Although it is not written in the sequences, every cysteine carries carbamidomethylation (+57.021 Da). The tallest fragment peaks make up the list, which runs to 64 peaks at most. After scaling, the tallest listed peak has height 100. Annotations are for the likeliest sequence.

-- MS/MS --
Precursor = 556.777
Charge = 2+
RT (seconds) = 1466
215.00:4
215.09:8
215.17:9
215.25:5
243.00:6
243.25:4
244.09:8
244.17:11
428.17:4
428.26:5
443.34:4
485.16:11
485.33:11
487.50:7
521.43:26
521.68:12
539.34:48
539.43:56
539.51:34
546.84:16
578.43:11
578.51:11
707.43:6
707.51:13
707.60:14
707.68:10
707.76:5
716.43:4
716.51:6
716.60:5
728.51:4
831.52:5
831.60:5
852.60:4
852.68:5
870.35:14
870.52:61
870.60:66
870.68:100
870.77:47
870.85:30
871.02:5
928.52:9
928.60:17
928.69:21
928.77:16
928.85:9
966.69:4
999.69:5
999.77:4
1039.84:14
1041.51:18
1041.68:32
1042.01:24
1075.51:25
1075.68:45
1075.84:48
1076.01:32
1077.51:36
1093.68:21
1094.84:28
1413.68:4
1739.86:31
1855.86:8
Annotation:
215.17,a2
243.25,b2
578.43,y5
707.60,y6
852.68,y7-H2O
870.68,y7
966.69,b8
999.69,y8
Possible identities:
* LEYETDSKK (about even)

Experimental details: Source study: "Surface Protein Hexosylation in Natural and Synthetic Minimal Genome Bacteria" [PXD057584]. Species listed for the study: Mycoplasmoides genitalium G37 and Mycoplasma mycoides subsp. capri str. GM12. Recorded for this sample: strain: JCVI-Syn3A; material: membrane-enriched cell fraction; genotype: synthetic minimal genome; medium: SP4 medium with 3 mg/mL maltose; time: stationary phase; extract: trypsin/Lys-C digest, C18 cleanup. Peptides were generated by digestion with trypsin. The instrument was LTQ Orbitrap Velos Pro. The fragment scans are low resolution (about ±0.5 m/z).